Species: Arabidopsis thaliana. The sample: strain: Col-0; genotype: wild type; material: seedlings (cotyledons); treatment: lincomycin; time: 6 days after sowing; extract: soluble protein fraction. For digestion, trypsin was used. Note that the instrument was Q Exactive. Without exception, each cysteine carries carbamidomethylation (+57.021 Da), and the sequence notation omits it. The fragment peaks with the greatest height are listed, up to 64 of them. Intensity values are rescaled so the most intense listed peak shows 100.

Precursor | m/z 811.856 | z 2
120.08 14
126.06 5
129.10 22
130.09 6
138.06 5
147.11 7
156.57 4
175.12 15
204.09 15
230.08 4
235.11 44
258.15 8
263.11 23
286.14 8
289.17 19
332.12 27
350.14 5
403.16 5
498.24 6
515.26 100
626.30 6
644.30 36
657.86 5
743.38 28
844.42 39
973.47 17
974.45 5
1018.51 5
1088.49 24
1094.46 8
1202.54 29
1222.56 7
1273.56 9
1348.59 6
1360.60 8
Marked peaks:
- y(1), 175.12
- y(2), 289.17
- y(4), 515.26
- y(5), 644.30
- y(6), 743.38
- y(7), 844.42
- y(8), 973.47
- y(9), 1088.49
- y(10), 1202.54
- y(11), 1273.56
- y(12), 1360.60
- b(2), 263.11
- b(3), 350.14
- y(4)-NH3, 498.24
- y(5)-H2O, 626.30
- b(3)-H2O, 332.12
- b(4)-H2O, 403.16
- a(2), 235.11
- internal ND, 230.08
- imm F, 120.08
Possible identities:
- DFSANDETVEPENR, probability 99%
Modifications: none | Chemical formula: C66H99N19O29 | Matched intensity: 80% | Bonds covered: 11 of 13 | Neutral mass: 1621.697 Da | Order not fixed by the main ion series: D1-F2, P11-E12